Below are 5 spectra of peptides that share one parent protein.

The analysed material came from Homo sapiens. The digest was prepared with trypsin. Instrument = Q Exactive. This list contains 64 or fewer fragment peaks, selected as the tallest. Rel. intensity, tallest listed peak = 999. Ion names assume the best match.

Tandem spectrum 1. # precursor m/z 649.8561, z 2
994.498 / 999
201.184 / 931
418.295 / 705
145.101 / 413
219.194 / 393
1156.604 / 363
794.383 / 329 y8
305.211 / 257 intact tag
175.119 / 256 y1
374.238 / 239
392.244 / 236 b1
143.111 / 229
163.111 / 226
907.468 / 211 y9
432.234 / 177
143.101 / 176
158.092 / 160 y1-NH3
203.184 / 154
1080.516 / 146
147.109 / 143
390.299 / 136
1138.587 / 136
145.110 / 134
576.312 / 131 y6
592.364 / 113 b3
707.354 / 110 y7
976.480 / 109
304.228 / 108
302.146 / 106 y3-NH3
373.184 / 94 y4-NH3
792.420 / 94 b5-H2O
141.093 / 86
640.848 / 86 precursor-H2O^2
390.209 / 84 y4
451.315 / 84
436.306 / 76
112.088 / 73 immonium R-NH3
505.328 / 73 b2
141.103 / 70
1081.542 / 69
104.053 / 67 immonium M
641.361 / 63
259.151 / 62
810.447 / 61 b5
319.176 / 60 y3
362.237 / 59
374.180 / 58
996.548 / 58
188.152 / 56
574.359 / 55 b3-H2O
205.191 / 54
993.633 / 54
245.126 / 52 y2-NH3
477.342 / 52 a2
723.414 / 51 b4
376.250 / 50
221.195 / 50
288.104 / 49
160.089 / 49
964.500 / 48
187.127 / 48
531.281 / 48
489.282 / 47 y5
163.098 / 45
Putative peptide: (+304.21)-SISMSVAGSR
Confidence: high
Also possible: none

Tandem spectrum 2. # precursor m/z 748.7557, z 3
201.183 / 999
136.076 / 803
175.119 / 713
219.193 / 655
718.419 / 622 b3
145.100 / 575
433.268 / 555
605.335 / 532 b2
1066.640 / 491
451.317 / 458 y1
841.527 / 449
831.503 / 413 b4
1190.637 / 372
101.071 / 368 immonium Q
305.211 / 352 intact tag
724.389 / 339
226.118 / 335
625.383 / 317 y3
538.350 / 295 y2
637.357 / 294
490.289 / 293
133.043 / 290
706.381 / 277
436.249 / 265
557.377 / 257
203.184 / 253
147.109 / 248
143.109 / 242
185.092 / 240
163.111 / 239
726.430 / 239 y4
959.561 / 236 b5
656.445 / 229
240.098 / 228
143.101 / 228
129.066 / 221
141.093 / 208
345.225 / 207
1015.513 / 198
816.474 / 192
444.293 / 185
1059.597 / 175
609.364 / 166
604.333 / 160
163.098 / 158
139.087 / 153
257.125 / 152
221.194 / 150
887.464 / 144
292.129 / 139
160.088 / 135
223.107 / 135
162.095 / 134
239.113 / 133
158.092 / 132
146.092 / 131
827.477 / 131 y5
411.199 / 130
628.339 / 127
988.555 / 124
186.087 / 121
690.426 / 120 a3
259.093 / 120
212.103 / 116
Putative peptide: (+304.21)-WNLLQQQTTTTSSK(+304.21)
Confidence: high
Also possible: none

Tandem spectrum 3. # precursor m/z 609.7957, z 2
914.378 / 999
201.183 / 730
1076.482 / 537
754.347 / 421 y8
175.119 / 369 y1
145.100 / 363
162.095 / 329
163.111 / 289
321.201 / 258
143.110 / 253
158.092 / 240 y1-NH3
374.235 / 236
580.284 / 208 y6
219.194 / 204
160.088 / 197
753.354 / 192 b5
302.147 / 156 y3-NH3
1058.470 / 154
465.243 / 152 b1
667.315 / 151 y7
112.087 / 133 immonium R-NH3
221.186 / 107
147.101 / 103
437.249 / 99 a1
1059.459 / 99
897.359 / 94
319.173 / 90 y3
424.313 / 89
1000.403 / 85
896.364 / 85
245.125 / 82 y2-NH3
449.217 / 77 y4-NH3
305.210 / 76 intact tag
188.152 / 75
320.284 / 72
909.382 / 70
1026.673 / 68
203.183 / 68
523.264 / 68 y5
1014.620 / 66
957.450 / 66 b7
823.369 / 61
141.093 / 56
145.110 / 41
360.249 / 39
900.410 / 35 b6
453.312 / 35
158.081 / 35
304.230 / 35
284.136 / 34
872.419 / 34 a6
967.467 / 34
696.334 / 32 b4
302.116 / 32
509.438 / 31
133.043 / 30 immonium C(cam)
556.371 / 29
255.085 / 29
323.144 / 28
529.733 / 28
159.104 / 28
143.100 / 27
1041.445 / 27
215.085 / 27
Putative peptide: (+304.21)-C(+57.02)SSGGFGSR
Confidence: high
Also possible: none

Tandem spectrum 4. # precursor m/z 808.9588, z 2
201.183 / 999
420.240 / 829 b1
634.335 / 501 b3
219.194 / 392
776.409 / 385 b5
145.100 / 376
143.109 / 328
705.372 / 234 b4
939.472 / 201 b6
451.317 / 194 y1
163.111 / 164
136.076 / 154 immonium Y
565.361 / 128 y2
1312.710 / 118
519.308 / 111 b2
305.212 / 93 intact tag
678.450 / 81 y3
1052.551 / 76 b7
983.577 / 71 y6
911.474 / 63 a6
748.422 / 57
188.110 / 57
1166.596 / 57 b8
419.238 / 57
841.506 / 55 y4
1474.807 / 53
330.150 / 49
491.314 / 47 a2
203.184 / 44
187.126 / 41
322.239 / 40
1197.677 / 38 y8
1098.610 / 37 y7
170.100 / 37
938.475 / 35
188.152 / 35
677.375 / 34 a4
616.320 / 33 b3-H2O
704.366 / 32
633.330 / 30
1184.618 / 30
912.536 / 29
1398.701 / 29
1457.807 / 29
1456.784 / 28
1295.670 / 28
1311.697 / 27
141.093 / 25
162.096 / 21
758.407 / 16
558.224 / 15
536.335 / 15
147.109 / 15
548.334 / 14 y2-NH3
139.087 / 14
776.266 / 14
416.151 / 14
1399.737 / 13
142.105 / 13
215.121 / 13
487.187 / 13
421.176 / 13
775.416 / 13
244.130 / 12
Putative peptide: (+304.21)-DVDAAYLNK(+304.21)
Confidence: high
Also possible: none

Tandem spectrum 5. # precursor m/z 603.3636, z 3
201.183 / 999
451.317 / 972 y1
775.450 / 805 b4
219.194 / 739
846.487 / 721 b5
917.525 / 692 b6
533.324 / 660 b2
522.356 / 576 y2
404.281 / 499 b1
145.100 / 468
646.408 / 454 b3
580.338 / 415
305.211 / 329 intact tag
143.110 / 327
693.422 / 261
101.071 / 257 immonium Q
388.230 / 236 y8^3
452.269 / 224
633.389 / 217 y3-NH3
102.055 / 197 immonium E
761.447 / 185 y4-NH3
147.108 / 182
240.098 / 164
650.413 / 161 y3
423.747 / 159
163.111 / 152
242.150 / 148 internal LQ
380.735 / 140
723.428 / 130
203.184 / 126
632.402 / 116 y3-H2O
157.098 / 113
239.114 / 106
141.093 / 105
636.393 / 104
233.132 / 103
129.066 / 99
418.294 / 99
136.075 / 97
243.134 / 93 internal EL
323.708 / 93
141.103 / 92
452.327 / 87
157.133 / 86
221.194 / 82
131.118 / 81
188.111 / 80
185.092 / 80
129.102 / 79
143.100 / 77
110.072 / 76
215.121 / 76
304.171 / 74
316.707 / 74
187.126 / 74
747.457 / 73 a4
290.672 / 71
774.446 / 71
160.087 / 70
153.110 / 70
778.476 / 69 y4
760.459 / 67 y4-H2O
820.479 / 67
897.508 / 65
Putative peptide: (+304.21)-VELEAALQQAK(+304.21)
Confidence: high
Also possible: none

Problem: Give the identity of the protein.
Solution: Keratin, type II cytoskeletal 4 (KRT4, P19013).

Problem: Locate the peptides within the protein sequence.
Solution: CSSGGFGSR (42-50), SISMSVAGSR (60-69), WNLLQQQTTTTSSK (169-182), DVDAAYLNK (247-255), VELEAALQQAK (402-412).

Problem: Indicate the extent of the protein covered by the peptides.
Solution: Of 520 residues, they cover 53 (10%).